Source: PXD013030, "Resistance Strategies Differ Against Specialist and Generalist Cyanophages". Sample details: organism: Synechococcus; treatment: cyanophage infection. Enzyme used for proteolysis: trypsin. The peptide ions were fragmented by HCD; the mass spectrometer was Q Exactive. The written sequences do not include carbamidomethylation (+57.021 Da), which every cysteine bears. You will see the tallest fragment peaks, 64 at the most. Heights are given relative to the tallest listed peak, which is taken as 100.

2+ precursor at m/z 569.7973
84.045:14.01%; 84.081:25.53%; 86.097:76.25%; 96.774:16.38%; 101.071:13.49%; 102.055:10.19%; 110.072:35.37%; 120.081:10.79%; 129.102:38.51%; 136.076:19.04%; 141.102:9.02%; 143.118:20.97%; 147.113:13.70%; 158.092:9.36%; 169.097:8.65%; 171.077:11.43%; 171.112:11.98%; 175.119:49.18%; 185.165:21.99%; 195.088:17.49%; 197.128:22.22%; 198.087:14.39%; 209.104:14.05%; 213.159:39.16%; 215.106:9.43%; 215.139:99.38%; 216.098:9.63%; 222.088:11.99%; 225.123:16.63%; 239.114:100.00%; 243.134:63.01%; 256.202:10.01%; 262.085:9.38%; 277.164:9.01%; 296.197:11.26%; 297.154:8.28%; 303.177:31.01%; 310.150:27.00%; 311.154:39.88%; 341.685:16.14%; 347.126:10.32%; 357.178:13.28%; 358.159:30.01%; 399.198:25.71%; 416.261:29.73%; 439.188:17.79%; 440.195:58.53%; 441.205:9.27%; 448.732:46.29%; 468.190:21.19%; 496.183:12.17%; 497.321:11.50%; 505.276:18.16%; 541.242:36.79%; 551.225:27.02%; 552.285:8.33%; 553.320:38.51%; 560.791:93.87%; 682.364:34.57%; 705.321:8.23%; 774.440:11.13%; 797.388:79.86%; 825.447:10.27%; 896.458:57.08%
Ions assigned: immonium E-H2O (84.045), immonium L/I (86.097), immonium Q (101.071), a1 (102.055), immonium H (110.072), y1-NH3 (158.092), y1 (175.119), int. LV-CO (185.165), int. LV (213.159), a2 (215.139), b2-H2O (225.123), b2 (243.134), y4++ (277.164), y2 (303.177), y5++ (341.685), y6++ (399.198), y3 (416.261), y7++ (448.732), y8++ (505.276), y4 (553.320), p-H2O++ (560.791), y5 (682.364), b6-H2O (705.321), y6 (797.388), y7 (896.458)
Best candidate: ELVDEHLQR (prob. 99%)
Mods: none
Calculated mass: 1137.5778 Da
Matched intensity: 55%
Cleavages seen: 8 of 8
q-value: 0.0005